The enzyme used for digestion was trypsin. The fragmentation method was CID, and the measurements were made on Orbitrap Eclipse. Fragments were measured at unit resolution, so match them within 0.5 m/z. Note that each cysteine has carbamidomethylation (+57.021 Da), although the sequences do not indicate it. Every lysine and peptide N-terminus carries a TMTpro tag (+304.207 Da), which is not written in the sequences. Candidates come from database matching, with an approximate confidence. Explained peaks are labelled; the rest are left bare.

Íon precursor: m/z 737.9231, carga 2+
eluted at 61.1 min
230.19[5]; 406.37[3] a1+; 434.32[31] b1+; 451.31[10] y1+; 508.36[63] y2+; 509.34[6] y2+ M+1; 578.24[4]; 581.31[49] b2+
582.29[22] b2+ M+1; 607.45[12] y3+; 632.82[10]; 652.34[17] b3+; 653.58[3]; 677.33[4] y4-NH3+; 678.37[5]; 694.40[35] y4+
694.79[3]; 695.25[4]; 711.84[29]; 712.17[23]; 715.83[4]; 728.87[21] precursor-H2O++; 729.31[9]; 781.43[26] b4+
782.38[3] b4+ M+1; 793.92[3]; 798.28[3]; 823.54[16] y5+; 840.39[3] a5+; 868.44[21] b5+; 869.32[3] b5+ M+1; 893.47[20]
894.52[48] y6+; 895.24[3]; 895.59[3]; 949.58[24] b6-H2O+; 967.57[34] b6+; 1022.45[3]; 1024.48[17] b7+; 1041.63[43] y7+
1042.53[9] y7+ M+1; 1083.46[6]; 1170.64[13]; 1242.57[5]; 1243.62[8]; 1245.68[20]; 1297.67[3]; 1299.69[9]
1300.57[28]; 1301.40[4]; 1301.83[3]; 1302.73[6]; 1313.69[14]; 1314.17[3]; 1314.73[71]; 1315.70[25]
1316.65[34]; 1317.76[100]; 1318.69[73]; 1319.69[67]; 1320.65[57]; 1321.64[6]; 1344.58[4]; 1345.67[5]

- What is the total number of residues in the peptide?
  Its length is 8 residues.

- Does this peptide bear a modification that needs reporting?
  Modifications to report: none.

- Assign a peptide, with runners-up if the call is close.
  #1 EFAESVGK	99%

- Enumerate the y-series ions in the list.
  y1, y2, y3, y4, y5, y6 and y7.

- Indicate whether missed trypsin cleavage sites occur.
  None present.

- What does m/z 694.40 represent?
  It is y4+ at m/z 694.40: the last 4 residues (SVGK), charge 1+.

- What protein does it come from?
  3-hydroxybutyryl-CoA dehydrogenase, 3-hydroxyacyl-CoA dehydrogenase (KY5_5502, A0A291QFE2), residues 168 to 175; number of other genes with the same peptide: 1.